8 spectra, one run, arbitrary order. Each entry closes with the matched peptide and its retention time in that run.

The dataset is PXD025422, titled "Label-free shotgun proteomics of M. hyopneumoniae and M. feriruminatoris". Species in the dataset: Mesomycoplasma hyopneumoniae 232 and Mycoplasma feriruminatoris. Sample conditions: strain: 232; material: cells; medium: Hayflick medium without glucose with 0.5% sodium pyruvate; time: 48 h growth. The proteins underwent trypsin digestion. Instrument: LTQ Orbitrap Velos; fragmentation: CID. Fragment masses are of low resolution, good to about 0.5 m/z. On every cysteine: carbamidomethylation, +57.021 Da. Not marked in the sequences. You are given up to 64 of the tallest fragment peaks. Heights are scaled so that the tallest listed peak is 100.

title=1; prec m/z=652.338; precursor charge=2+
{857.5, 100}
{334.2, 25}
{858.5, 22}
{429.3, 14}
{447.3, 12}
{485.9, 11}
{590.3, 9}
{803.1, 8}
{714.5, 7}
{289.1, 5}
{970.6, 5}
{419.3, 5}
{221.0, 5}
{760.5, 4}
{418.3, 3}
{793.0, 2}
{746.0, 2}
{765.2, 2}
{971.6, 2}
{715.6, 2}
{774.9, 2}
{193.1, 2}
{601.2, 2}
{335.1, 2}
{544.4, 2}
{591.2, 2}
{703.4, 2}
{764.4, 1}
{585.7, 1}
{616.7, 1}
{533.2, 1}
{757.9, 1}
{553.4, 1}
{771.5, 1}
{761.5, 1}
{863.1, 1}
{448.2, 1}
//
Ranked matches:
#1 GYIIPGIGDAGDR (firm, 99%)
Marked peaks:
418.3	y(4)
590.3	y(6)
760.5	y(8)
857.5	y(9)
970.6	y(10)
485.9	y(10) 2+
221.0	b(2)
334.2	b(3)
447.3	b(4)
714.5	b(7)
771.5	b(8)
429.3	b(4)-H2O
419.3	a(4)
448.2	b(4) M+1
591.2	y(6) M+1
715.6	b(7) M+1
761.5	y(8) M+1
858.5	y(9) M+1
971.6	y(10) M+1
RT: 73.6 min

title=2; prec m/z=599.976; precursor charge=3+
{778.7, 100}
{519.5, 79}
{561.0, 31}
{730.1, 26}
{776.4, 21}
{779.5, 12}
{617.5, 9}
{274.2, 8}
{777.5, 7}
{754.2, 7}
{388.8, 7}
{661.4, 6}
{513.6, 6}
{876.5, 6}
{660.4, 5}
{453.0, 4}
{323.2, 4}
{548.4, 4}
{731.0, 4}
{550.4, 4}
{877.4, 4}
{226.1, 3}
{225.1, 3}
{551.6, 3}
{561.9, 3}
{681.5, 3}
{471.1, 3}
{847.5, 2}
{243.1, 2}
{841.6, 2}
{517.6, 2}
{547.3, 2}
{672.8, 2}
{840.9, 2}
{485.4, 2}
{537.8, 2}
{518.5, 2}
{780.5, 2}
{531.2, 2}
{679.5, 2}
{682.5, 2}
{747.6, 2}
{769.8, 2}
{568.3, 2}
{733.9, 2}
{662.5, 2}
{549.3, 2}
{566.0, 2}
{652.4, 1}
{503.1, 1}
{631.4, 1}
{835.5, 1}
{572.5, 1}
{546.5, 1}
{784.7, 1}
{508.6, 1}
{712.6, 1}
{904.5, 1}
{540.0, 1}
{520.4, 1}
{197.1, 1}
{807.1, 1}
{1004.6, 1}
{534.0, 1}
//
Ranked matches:
#1 QNPPQISEKPEFEVR (firm, 99%)
Marked peaks:
274.2	y(2)
550.4	y(4)
776.4	y(6)
388.8	y(6) 2+
453.0	y(7) 2+
517.6	y(8) 2+
561.0	y(9) 2+
617.5	y(10) 2+
681.5	y(11) 2+
730.1	y(12) 2+
778.7	y(13) 2+
519.5	y(13) 3+
243.1	b(2)
225.1	b(2)-H2O
226.1	b(2)-NH3
323.2	b(3)-NH3
547.3	b(5)-H2O
548.4	b(5)-NH3
660.4	b(6)-H2O
876.5	b(8)-H2O
549.3	b(5)-NH3 M+1
777.5	y(6) M+1
877.4	b(8)-H2O M+1
RT: 54.4 min

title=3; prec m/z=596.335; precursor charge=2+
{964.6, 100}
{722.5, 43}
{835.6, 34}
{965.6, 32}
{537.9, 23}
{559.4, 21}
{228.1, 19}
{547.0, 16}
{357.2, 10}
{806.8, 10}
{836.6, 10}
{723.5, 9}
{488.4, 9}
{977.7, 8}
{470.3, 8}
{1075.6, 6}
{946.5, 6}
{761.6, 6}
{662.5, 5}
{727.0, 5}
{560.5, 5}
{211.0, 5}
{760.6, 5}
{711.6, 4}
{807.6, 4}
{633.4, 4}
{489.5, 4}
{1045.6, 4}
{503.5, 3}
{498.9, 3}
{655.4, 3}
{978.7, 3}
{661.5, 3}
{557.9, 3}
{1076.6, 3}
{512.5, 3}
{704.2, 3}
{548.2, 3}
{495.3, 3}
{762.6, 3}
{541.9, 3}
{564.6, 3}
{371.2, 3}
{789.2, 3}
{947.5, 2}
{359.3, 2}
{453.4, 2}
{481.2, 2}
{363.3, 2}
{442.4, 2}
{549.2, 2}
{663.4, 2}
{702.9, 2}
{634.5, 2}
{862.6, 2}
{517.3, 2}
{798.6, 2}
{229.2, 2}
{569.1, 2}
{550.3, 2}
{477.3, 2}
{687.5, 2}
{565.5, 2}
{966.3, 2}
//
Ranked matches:
#1 VQELYAEIVK (firm, 99%)
Marked peaks:
359.3	y(3)
488.4	y(4)
559.4	y(5)
722.5	y(6)
835.6	y(7)
964.6	y(8)
547.0	y(9) 2+
228.1	b(2)
357.2	b(3)
470.3	b(4)
633.4	b(5)
1045.6	b(9)
1075.6	y(9)-NH3
537.9	y(9)-H2O 2+
453.4	b(4)-NH3
442.4	a(4)
489.5	y(4) M+1
560.5	y(5) M+1
634.5	b(5) M+1
723.5	y(6) M+1
836.6	y(7) M+1
965.6	y(8) M+1
1076.6	y(9)-NH3 M+1
RT: 67.8 min

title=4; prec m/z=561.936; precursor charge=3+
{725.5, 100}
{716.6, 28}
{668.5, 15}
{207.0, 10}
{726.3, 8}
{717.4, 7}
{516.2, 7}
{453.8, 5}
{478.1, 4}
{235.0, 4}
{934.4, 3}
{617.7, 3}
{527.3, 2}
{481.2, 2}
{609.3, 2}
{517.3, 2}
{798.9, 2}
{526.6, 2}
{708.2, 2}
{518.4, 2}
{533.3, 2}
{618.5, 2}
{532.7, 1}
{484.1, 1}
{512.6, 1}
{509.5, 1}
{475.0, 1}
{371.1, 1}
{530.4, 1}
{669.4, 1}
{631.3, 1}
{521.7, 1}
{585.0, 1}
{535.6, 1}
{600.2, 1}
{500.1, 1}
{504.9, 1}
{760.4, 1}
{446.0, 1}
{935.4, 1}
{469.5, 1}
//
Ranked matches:
#1 SFNTQAEFKDPQGSK (firm, 99%)
Marked peaks:
516.2	y(5)
453.8	y(8) 2+
617.7	y(11) 2+
668.5	y(12) 2+
725.5	y(13) 2+
798.9	y(14) 2+
235.0	b(2)
207.0	a(2)
517.3	y(5) M+1
RT: 44.1 min

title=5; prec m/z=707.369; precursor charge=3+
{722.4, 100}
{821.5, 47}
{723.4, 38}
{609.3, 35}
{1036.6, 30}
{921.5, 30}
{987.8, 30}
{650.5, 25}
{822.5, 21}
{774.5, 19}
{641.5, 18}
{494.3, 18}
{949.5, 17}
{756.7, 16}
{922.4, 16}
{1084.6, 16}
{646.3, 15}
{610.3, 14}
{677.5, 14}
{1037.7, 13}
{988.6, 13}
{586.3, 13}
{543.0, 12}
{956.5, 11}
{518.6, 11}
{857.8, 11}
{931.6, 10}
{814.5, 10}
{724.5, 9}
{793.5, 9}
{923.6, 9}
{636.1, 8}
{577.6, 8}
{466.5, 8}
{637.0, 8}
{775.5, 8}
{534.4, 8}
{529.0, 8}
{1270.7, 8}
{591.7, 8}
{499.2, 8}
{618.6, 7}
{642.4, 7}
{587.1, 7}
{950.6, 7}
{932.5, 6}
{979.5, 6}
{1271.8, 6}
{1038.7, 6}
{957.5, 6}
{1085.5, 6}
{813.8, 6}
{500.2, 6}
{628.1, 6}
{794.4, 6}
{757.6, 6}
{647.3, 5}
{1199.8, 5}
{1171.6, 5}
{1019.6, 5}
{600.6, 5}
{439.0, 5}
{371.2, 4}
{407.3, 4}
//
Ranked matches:
#1 KPCIFQFYSQVLDSFLK (firm, 99%)
Marked peaks:
407.3	y(3)
494.3	y(4)
609.3	y(5)
722.4	y(6)
821.5	y(7)
949.5	y(8)
1036.6	y(9)
1199.8	y(10)
499.2	b(4)
646.3	b(5)
774.5	b(6)
921.5	b(7)
1084.6	b(8)
543.0	b(8) 2+
1171.6	b(9)
586.3	b(9) 2+
650.5	b(10) 2+
756.7	b(12) 2+
857.8	b(14) 2+
987.8	b(16) 2+
1019.6	y(9)-NH3
641.5	b(10)-H2O 2+
610.3	y(5) M+1
647.3	b(5) M+1
723.4	y(6) M+1
775.5	b(6) M+1
822.5	y(7) M+1
922.4	b(7) M+1
950.6	y(8) M+1
1037.7	y(9) M+1
1085.5	b(8) M+1
RT: 134.1 min

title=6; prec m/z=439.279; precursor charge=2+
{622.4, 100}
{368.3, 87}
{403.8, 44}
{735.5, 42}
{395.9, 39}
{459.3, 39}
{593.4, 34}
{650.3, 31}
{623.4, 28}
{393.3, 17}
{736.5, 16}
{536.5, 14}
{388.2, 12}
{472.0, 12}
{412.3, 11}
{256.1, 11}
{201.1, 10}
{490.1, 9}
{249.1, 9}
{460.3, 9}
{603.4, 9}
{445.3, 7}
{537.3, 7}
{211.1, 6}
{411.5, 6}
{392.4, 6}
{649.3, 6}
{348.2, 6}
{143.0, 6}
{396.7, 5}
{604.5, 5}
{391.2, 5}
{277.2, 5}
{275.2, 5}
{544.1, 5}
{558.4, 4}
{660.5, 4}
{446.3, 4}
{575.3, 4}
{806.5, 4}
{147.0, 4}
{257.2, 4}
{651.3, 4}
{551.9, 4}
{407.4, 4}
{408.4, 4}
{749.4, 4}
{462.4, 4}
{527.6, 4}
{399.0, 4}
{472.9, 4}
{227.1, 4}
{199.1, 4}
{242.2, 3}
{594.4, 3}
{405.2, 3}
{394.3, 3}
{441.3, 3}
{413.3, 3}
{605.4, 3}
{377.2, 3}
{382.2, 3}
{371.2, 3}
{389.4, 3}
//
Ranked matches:
#1 AAIYALKK (firm, 99%)
Marked peaks:
147.0	y(1)
275.2	y(2)
388.2	y(3)
459.3	y(4)
622.4	y(5)
735.5	y(6)
368.3	y(6) 2+
806.5	y(7)
403.8	y(7) 2+
143.0	b(2)
256.1	b(3)
490.1	b(5)
603.4	b(6)
441.3	y(4)-H2O
391.2	a(4)
575.3	a(6)
389.4	y(3) M+1
460.3	y(4) M+1
623.4	y(5) M+1
736.5	y(6) M+1
RT: 34.3 min

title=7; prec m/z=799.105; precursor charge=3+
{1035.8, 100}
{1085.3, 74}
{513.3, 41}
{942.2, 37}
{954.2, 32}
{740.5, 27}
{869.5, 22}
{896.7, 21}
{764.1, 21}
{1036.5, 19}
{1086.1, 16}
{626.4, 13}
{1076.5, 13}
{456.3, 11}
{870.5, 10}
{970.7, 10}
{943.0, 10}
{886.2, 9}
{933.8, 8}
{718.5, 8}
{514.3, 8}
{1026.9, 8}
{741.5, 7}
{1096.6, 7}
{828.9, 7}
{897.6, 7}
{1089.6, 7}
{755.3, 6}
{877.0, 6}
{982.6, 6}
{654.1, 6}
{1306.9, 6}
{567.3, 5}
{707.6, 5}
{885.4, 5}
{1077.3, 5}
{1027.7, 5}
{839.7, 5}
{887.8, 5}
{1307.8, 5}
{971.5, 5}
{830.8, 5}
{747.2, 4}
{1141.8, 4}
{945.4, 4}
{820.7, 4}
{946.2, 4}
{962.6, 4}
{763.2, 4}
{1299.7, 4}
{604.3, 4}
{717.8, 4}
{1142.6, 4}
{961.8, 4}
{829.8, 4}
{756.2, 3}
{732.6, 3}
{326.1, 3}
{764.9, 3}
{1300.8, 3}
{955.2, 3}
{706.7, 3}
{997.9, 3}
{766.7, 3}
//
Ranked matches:
#1 ILVYDNENKPINLENLGPLAR (firm, 99%)
Marked peaks:
456.3	y(4)
513.3	y(5)
626.4	y(6)
740.5	y(7)
869.5	y(8)
982.6	y(9)
1096.6	y(10)
1306.9	y(12)
654.1	y(12) 2+
896.7	y(16) 2+
954.2	y(17) 2+
1035.8	y(18) 2+
1085.3	y(19) 2+
1141.8	y(20) 2+
604.3	b(5)
1089.6	b(9)
1299.7	b(11)
707.6	b(12) 2+
764.1	b(13) 2+
885.4	b(15) 2+
942.2	b(16) 2+
970.7	b(17) 2+
1076.5	y(19)-NH3 2+ or y(19)-H2O 2+
514.3	y(5) M+1
741.5	y(7) M+1
870.5	y(8) M+1
1300.8	b(11) M+1
1307.8	y(12) M+1
RT: 84.4 min

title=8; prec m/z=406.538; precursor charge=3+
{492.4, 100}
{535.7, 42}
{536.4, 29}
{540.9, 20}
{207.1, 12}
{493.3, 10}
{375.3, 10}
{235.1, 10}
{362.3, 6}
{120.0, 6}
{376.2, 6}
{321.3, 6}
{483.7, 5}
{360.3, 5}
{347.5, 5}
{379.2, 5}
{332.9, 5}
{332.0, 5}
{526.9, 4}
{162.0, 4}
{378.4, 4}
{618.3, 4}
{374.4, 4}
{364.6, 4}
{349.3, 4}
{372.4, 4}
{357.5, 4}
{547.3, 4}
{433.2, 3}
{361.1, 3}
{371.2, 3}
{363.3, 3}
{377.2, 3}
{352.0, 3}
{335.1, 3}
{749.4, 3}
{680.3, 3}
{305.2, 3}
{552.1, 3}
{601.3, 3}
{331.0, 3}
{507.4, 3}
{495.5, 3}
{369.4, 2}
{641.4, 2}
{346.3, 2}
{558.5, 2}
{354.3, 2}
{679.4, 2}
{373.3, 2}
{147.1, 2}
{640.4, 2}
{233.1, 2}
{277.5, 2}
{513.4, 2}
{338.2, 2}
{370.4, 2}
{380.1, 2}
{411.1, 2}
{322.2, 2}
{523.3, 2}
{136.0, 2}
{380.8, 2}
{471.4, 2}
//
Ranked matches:
#1 FSYAMANASKK (firm, 99%)
Marked peaks:
147.1	y(1)
362.3	y(3)
433.2	y(4)
547.3	y(5)
618.3	y(6)
749.4	y(7)
375.3	y(7) 2+
492.4	y(9) 2+
535.7	y(10) 2+
235.1	b(2)
536.4	b(10) 2+
207.1	a(2) or y(6) 3+
136.0	immonium Y
RT: 38.0 min